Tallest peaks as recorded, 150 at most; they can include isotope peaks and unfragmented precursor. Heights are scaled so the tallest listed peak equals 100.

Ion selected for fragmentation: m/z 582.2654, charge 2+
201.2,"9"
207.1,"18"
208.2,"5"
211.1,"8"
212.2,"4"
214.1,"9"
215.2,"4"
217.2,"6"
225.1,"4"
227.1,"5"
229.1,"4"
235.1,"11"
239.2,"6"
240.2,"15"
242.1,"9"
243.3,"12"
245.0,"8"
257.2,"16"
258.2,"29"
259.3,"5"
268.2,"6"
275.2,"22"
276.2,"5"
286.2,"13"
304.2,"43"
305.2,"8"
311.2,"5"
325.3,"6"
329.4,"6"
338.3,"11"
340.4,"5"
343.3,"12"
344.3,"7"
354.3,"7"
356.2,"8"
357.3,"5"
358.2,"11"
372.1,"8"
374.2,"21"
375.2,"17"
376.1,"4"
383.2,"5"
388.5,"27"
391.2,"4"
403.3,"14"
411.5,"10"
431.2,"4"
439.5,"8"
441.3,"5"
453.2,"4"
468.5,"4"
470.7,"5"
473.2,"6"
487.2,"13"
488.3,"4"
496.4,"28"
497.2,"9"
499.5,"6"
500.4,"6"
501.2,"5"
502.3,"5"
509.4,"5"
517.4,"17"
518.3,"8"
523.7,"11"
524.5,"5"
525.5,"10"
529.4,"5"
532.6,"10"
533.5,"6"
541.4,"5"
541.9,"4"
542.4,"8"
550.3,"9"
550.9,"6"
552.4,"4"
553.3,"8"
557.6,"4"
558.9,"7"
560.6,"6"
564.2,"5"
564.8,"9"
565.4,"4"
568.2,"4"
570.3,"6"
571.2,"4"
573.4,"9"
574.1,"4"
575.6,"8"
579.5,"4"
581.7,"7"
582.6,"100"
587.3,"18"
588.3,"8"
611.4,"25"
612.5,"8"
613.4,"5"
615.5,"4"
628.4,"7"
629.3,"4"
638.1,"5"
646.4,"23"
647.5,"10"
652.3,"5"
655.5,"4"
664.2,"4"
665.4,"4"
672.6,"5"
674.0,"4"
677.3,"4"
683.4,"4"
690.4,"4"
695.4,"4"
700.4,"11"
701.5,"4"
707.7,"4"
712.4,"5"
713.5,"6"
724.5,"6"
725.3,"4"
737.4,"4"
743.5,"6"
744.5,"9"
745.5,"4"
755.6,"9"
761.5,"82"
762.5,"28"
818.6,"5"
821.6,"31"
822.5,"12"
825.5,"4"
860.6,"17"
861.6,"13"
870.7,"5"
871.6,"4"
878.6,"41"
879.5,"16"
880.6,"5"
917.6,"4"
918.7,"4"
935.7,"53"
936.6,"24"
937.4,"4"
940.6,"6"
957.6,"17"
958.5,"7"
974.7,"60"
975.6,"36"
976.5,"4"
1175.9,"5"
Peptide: (ac)-M(ox)NVDEEIQK (confidence 99%)
Elemental formula: C47H78N12O20S
Theoretical neutral mass: 1162.5176 Da
Error: -1.2 ppm
Matched intensity: 29%
Cleavages seen: 7 of 8
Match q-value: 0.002
Observed mass: 1162.516 Da
Order not shown by the fragments: Q8-K9
Explained peaks: 275.2 y(2) +QK, 388.5 y(3) +I, 517.4 y(4) +E, 646.4 y(5) +E, 761.5 y(6) +D, 860.6 y(7) +V, 974.7 y(8) +N, 304.2 b(2) +(ac)-M(ox)N, 403.3 b(3) +V, 257.2 y(2)-H2O, 499.5 y(4)-H2O, 628.4 y(5)-H2O, 743.5 y(6)-H2O, 744.5 y(6)-NH3, 957.6 y(8)-NH3, 286.2 b(2)-H2O, 573.4 prec-H2O 2+, 745.5 y(6)-NH3 isotope, 762.5 y(6) isotope, 958.5 y(8)-NH3 isotope, 975.6 y(8) isotope

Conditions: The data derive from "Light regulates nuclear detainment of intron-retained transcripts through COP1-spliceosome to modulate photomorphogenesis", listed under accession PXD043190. This one is from Arabidopsis thaliana. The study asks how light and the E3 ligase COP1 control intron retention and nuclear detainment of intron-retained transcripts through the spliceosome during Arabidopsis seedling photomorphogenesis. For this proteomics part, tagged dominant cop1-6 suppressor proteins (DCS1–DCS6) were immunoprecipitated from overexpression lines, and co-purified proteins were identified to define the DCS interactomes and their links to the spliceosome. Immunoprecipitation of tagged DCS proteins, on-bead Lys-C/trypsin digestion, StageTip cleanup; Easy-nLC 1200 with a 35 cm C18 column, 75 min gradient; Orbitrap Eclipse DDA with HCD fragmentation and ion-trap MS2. Experimental condition: genotype: DCS4 overexpression (Flag tag); treatment: immunoprecipitation bait DCS4 (Flag tag). Enzymatic digestion was performed using trypsin. Which fragmentation method? HCD. Fragment m/z values are accurate only to about 0.5.